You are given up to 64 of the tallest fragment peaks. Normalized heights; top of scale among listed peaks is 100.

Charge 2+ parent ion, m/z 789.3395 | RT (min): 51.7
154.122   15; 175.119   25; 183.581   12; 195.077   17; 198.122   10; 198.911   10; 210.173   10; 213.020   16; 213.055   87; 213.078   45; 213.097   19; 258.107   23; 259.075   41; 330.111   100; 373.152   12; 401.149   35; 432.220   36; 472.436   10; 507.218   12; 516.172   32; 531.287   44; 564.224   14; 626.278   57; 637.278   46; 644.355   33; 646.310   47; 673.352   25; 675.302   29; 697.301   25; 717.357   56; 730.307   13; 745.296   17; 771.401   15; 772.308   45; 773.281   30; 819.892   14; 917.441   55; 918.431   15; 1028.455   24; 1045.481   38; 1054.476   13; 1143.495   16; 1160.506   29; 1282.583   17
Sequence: QM[Oxidation]AADQEAADVQER
Match confidence: 0.99
Mods: oxidation on M2; Molecular formula: C61H100N20O27S; Precursor error: -9.1 ppm; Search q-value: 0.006; Protein's organism: Chlamydomonas reinhardtii; Precursor neutral mass: 1576.664 Da; Residues the ladder does not order: Q1-A4, E7-A8, Q12-E13
Fragment assignments:
ion	m/z
y1+	175.119
int(QE)	258.107
b2-NH3+	259.075
b3-NH3+	330.111
b4-NH3+	401.149
y3+	432.220
b5-NH3+	516.172
y4+	531.287
y5+	646.310
y6+	717.357
b7-H2O+	772.308
b7-NH3+	773.281
y8+	917.441
y9-NH3+	1028.455
y9+	1045.481
y10-NH3+	1143.495
y10+	1160.506

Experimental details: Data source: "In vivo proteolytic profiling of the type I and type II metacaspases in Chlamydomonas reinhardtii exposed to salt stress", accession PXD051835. The origin of the sample is Chlamydomonas reinhardtii. Cell lysis, protein N-termini and lysines butyrylated with light (wild type) or heavy 13C4 (mutant) NHS-butyrate, 1:1 mixing, ArgC-like trypsin digestion, SCX N-terminal peptide enrichment, methionine oxidation; nanoLC C18, Q Exactive HF DDA top-8. Recorded for this sample: material: cells; extract: N-terminal peptides enriched by strong cation exchange; mix: wild type (light label) and metacaspase mutant (heavy label). The enzyme used for digestion was trypsin. The mass spectrometer used was Q Exactive HF, with HCD as the fragmentation method.